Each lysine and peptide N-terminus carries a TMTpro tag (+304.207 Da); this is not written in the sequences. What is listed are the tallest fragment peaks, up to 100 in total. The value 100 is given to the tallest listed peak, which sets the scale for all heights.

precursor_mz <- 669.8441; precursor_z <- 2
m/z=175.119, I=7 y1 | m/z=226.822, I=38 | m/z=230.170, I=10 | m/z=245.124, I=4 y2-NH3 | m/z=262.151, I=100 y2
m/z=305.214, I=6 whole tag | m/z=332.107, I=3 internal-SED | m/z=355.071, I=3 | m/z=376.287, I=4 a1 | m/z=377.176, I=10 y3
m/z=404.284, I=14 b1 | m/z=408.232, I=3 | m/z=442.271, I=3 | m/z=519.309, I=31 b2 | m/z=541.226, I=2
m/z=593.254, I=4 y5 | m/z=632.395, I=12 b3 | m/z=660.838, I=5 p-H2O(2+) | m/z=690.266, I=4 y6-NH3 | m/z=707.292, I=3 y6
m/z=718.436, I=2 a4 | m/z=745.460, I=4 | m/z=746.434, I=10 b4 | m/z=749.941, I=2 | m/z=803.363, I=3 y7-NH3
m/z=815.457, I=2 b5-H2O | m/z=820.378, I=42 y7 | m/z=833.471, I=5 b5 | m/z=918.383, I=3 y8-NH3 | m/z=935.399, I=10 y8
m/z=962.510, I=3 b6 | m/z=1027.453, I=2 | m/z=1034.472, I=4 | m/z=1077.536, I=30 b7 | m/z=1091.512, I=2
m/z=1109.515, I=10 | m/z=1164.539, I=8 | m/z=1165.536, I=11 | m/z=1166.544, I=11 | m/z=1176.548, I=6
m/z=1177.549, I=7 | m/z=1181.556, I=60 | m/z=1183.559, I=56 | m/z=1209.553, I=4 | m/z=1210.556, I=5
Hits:
  VDINSEDSR 99%
PTMs: only the fixed ones | Formula: C48[13C]7H92N14[15N]2O22 | Matched intensity: 55% | Backbone bonds with an ion: 8 of 8 | Residues the ladder does not order: none

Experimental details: The digestion used trypsin. Mass spectrometer: Orbitrap Fusion Lumos.